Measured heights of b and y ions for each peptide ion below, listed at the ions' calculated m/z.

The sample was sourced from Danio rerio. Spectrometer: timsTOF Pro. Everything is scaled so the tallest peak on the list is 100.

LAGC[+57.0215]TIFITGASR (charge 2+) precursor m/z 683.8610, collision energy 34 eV
262.151;18 <y(2)>
333.188;10 <y(3)>
390.210;26 <y(4)>
402.181;27 <b(4)>
491.257;39 <y(5)>
503.228;31 <b(5)>
604.341;58 <y(6)>
616.312;16 <b(6)>
751.410;100 <y(7)>
763.381;10 <b(7)>
864.494;33 <y(8)>
876.465;23 <b(8)>
965.541;23 <y(9)>
1105.571;16 <b(11)>
1125.572;15 <y(10)>
1182.594;17 <y(11)>
1253.631;10 <y(12)>

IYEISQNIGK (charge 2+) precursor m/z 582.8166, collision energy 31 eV
277.155;59 <b(2)>
317.218;13 <y(3)>
406.197;96 <b(3)>
431.261;51 <y(4)>
559.320;8 <y(5)>
606.313;8 <b(5)>
646.352;100 <y(6)>
759.436;47 <y(7)>
848.415;15 <b(7)>
888.479;60 <y(8)>
1051.542;17 <y(9)>

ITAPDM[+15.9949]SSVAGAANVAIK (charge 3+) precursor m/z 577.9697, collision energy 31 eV
215.139;35 <b(2)>
286.176;18 <b(3)>
308.195;46 <y(6)++>
331.234;40 <y(3)>
343.713;100 <y(7)++>
383.229;71 <b(4)>
407.743;27 <y(9)++>
430.302;52 <y(4)>
457.277;38 <y(10)++>
498.256;41 <b(5)>
544.345;53 <y(5)>
615.382;43 <y(6)>
617.827;42 <y(13)++>
645.291;57 <b(6)>
686.420;19 <y(7)>
723.867;56 <y(15)++>
732.323;24 <b(7)>
743.441;79 <y(8)>
759.385;35 <y(16)++>
814.478;35 <y(9)>
819.355;15 <b(8)>
913.547;52 <y(10)>
918.424;25 <b(9)>
1000.579;14 <y(11)>

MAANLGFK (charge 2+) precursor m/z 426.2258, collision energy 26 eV
294.181;54 <y(2)>
351.203;67 <y(3)>
388.165;16 <b(4)>
464.287;54 <y(4)>
501.249;15 <b(5)>
558.270;11 <b(6)>
578.330;48 <y(5)>
649.367;100 <y(6)>
720.404;92 <y(7)>

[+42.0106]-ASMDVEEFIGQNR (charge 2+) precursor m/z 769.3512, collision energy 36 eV
289.162;46 <y(2)>
332.127;14 <b(3)>
417.220;23 <y(3)>
447.154;20 <b(4)>
474.242;100 <y(4)>
546.223;46 <b(5)>
587.326;39 <y(5)>
675.265;21 <b(6)>
734.394;32 <y(6)>
804.308;38 <b(7)>
863.437;21 <y(7)>
951.376;23 <b(8)>
992.480;34 <y(8)>
1091.548;24 <y(9)>
1206.575;15 <y(10)>

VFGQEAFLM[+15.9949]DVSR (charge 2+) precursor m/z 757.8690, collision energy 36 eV
247.144;49 <b(2)>
262.151;100 <y(2)>
304.166;25 <b(3)>
361.219;52 <y(3)>
432.224;64 <b(4)>
476.246;29 <y(4)>
561.267;49 <b(5)>
623.282;86 <y(5)>
632.304;11 <b(6)>
736.366;71 <y(6)>
779.372;74 <b(7)>
883.434;84 <y(7)>
892.456;44 <b(8)>
954.471;14 <y(8)>
1083.514;11 <y(9)>
1211.573;50 <y(10)>
1268.594;51 <y(11)>

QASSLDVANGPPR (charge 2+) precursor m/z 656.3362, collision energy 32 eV
272.172;40 <y(2)>
287.135;15 <b(3)>
369.224;39 <y(3)>
374.167;16 <b(4)>
426.246;32 <y(4)>
487.251;17 <b(5)>
540.289;72 <y(5)>
602.278;10 <b(6)>
611.326;100 <y(6)>
701.346;25 <b(7)>
710.394;34 <y(7)>
772.384;18 <b(8)>
825.421;75 <y(8)>
938.505;32 <y(9)>
943.448;6 <b(10)>
1025.537;27 <y(10)>
1040.501;4 <b(11)>
1112.569;34 <y(11)>
1137.553;24 <b(12)>
1183.607;17 <y(12)>

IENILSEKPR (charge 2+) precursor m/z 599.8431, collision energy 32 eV
243.134;13 <b(2)>
272.172;24 <y(2)>
357.177;100 <b(3)>
400.267;16 <y(3)>
470.261;13 <b(4)>
529.309;13 <y(4)>
583.345;4 <b(5)>
616.341;58 <y(5)>
670.377;7 <b(6)>
729.425;57 <y(6)>
842.509;7 <y(7)>
927.515;2 <b(8)>
956.552;9 <y(8)>
1024.567;6 <b(9)>
1085.595;4 <y(9)>

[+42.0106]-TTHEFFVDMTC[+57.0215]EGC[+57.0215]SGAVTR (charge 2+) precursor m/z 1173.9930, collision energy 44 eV
375.235;53 <y(3)>
382.172;16 <b(3)>
503.294;18 <y(5)>
511.215;44 <b(4)>
590.326;33 <y(6)>
658.283;79 <b(5)>
805.352;100 <b(6)>
807.378;60 <y(8)>
904.420;61 <b(7)>
936.420;63 <y(9)>
1019.447;18 <b(8)>
1096.451;67 <y(10)>
1150.487;40 <b(9)>
1197.499;16 <y(11)>
1328.539;18 <y(12)>

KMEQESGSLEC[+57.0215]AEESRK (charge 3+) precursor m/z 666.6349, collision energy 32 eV
260.143;29 <b(2)>
303.214;25 <y(2)>
324.669;48 <y(5)++>
360.188;38 <y(6)++>
367.163;46 <b(6)++>
389.185;17 <b(3)>
390.246;38 <y(3)>
439.190;18 <b(8)++>
440.203;74 <y(7)++>
495.732;34 <b(9)++>
504.724;21 <y(8)++>
517.244;34 <b(4)>
519.289;55 <y(4)>
560.253;14 <b(10)++>
561.266;28 <y(9)++>
604.782;16 <y(10)++>
633.293;42 <y(11)++>
640.268;31 <b(11)++>
646.286;35 <b(5)>
648.331;81 <y(5)>
675.787;29 <b(12)++>
676.809;55 <y(12)++>
719.368;100 <y(6)>
733.319;49 <b(6)>
740.308;25 <b(13)++>
741.330;34 <y(13)++>
790.340;20 <b(7)>
805.360;31 <y(14)++>
869.881;49 <y(15)++>
877.372;37 <b(8)>
879.399;61 <y(7)>
926.396;14 <b(16)++>
935.401;12 <y(16)++>
990.456;15 <b(9)>
1008.441;30 <y(8)>
1119.499;14 <b(10)>
1121.526;6 <y(9)>
1279.529;6 <b(11)>
1352.611;16 <y(12)>